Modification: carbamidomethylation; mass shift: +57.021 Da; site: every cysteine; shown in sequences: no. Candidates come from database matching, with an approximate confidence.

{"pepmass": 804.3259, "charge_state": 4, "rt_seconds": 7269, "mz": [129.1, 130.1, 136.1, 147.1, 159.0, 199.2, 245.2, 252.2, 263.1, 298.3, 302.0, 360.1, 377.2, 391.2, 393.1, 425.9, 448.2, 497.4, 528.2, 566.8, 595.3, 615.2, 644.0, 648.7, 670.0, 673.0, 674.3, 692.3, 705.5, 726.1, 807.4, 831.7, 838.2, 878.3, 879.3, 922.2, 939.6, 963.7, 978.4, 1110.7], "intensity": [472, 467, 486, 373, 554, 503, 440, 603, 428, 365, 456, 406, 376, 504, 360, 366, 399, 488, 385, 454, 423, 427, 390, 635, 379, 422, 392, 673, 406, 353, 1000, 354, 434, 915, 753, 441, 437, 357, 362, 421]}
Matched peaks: 147.1 y1+; 377.2 y3+; 448.2 y4+; 878.3 y8+; 129.1 y1-H2O+; 199.2 a2+; 674.3 b6-H2O+ or y6-H2O+; 692.3 y6+ or b6+; 807.4 b7+ or y7+
Proposed sequence: LIQGLS[Phospho]DDDDAKS[Phospho]EQEFDAVADEDADDK
P(correct): 90%
Lower-ranked matches: nothing close
PTMs: phosphorylation on S6 and phosphorylation on S13; Chemical formula: C125H194N32O63P2; Explained intensity: 27%; Protein match: Ribosome biogenesis protein MAK21 (MAK21, Q12176); Protein positions: 68-95; Species: Saccharomyces cerevisiae; Order not fixed by the main ion series: L1-V20, A21-D24

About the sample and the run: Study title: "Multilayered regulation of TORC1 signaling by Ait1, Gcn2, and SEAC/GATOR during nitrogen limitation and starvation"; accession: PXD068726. organism=Saccharomyces cerevisiae. The enzyme used for digestion was trypsin. The instrument was Orbitrap Fusion Lumos. Expect fragment mass errors of up to 0.5 m/z.